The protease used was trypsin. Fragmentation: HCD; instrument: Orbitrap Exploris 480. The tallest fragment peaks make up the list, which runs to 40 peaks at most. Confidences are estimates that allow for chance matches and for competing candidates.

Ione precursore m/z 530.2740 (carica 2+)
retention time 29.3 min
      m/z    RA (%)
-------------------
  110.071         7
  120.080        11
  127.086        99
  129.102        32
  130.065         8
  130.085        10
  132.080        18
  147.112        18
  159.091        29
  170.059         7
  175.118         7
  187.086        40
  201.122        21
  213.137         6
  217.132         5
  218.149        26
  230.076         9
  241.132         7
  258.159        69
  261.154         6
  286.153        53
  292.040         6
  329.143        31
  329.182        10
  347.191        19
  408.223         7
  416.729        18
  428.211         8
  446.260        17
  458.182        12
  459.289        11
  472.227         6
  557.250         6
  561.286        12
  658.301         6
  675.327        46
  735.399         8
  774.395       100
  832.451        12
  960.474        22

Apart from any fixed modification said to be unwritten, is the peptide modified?
Modifications to report: none.

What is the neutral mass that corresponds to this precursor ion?
Neutral mass: 1058.533 Da; formula: (m/z − 1.00728) × 2.

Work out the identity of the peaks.
y1-H2O = 129.102, y1-NH3 = 130.085, y1 = 147.112, immonium W = 159.091, y2-NH3 = 201.122, y2 = 218.149, ND internal = 230.076, a2 = 258.159, b2 = 286.153, VND internal = 329.143, y3-H2O = 329.182, y3 = 347.191, VNDV internal = 428.211, y4 = 446.260, NDVE internal = 458.182, y8-NH3(2+) = 472.227, y5 = 561.286, y6-NH3 = 658.301, y6 = 675.327, y7 = 774.395, y8 = 960.474

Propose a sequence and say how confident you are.
#1 VWVNDVEAK	99%

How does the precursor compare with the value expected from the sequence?
The calculated m/z equals 530.2771; accordingly, the error equals -5.9 ppm.

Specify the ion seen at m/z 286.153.
At m/z 286.153: b2, corresponding to the first 2 residues (VW), charge 1+.

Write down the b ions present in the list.
b2.

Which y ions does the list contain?
y1, y2, y3, y4, y5, y6, y7 and y8.